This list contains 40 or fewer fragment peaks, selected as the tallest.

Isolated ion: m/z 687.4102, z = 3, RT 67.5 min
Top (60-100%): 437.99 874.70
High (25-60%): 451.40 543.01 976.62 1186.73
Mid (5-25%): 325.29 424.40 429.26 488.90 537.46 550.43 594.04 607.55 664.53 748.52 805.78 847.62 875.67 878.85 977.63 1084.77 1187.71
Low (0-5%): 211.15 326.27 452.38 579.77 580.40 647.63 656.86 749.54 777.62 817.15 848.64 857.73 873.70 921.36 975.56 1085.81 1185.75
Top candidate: (itraq8)-TGDGIVEPIPLNVK(itraq8)
Assignment confidence: 0.99
Chemical formula: C79[13C]14H158N22[15N]2O27
Mass error: -2.5 ppm
Share of listed intensity explained: 91%
Bond coverage: 9 of 13
Protein match: G patch domain-containing protein 11 (Gpatch11, F1LV52)
Fragment assignments:
424.40	b(6) 2+
437.99	y(5) 2+
451.40	y(1)
452.38	y(1) iso1
488.90	b(7) 2+
537.46	b(8) 2+
543.01	y(7) 2+
550.43	y(2)
594.04	b(9) 2+
607.55	y(8) 2+
656.86	y(9) 2+
664.53	y(3)
748.52	b(5)
749.54	b(5) iso1
777.62	y(4)
805.78	b(13) 2+
847.62	b(6)
848.64	b(6) iso1
874.70	y(5)
875.67	y(5) iso1
976.62	b(7)
977.63	b(7) iso1
1084.77	y(7)
1085.81	y(7) iso1
1186.73	b(9)
1187.71	b(9) iso1

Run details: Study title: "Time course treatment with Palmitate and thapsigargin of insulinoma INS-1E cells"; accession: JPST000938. Sample organism: Rattus rattus. The sample: material: INS-1E insulinoma cells; strain: INS-1E. Digestion: trypsin. Data were collected with CID fragmentation on LTQ Orbitrap Velos. Fragment masses are of low resolution, good to about 0.5 m/z.